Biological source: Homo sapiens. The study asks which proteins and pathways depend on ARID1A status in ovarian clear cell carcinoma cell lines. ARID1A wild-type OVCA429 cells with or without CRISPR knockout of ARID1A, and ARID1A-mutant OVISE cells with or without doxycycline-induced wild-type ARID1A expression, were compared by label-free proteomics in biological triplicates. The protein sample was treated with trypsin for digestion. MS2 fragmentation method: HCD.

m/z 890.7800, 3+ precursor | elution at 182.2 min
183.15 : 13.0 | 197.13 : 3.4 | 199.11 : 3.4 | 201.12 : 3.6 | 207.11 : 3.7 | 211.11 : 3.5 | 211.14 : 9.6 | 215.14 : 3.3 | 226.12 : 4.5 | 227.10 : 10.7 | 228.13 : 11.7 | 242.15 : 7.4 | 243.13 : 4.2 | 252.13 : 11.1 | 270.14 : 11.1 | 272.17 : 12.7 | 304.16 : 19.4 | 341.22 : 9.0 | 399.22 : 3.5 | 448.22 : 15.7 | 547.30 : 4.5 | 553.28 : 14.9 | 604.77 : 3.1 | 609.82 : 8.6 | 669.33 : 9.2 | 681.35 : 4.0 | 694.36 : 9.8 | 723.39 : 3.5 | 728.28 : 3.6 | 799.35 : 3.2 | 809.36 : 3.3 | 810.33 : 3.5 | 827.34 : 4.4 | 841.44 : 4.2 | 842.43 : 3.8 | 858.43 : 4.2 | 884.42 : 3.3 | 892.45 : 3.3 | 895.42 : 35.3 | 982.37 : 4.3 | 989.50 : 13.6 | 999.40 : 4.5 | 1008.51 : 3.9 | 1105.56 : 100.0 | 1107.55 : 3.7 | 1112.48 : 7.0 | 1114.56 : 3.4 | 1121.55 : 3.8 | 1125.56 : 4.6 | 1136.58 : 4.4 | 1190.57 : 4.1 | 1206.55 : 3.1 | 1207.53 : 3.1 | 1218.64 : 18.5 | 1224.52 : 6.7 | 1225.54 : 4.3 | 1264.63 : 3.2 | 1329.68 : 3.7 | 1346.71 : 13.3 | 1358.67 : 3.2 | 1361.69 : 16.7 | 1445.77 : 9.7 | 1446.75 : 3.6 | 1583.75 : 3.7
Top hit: [+42.0106]-LNNDDNVDGLLVQLPLPEHIDER
How sure: high, 99%
Modified residues: acetylation on the N-terminus
Chemical formula: C115H184N32O41
Calculated monoisotopic mass: 2669.3297 Da
Organism: Homo sapiens
Precursor neutral mass: 2669.318 Da
Peaks accounted for:
1105.56	y9
895.42	y7
304.16	y2
1218.64	y10
448.22	y7(2+)
553.28	y9(2+)
1346.71	y11
183.15	int LP-CO
228.13	int VQ
252.13	b2-H2O
270.14	b2
227.10	int PE
1445.77	y12
211.14	int LP
669.33	y5
341.22	int LVQ
609.82	y10(2+)
242.15	a2
1112.48	b10
999.40	b9
827.34	b7
982.37	b9-NH3
1008.51	y8
1329.68	y11-NH3
728.28	b6
399.22	int DGLL
723.39	y12(2+)
810.33	b7-NH3
199.11	int PE-CO
799.35	a7